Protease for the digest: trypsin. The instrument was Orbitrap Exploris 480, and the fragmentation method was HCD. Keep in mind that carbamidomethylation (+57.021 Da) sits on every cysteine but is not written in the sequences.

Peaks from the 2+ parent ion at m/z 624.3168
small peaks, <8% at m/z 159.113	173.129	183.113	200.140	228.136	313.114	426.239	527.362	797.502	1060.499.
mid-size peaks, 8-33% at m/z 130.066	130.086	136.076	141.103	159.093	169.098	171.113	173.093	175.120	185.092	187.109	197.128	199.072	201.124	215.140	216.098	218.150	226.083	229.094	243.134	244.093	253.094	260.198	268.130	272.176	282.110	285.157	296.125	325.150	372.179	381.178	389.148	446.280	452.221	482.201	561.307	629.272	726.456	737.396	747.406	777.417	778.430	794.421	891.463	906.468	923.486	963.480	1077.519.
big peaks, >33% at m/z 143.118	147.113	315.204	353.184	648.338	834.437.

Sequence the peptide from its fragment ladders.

Precursor record: m/z 624.3168 | charge 2+ | neutral mass 1246.619 Da.

y ladder, read from the C-terminal end, beginning with water plus a proton (19.018):
y1 147.113: +128.095 = K
y2 260.198: +113.085 = L/I
y3 446.280: +186.082 = W
y4 561.307: +115.027 = D
y5 648.338: +87.031 = S
y6 747.406: +99.068 = V
y7 834.437: +87.031 = S
y8 963.480: +129.043 = E
y9 1077.519: +114.039 = N
The last y ion falls 170.11 short of MH+, which corresponds to a mass that would fit A + V, or G + L/I

Series: b; read from: N-terminus; start: a proton (1.007):
b2 171.113: +170.106 = a mass that would fit A + V, or G + L/I
b3 285.157: +114.044 = N

Sequence with mass gaps: <170.106>NESVSDWLK. L stands for leucine or isoleucine, which have the same mass.

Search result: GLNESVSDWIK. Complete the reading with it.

GL weighs 170.106, for the gap of 170.106.
The whole peptide comes to 1246.619 Da, against 1246.619 measured.

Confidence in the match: high
Assignments: y1-NH3 (130.086), a2 (143.118), y1 (147.113), imm. W (159.093), b2 (171.113), y2 (260.198), b3-NH3 (268.130), b3 (285.157), int. SDW (389.148), y3 (446.280), y4 (561.307), y5 (648.338), y6 (747.406), y7 (834.437), y8 (963.480), y9-NH3 (1060.499), y9 (1077.519)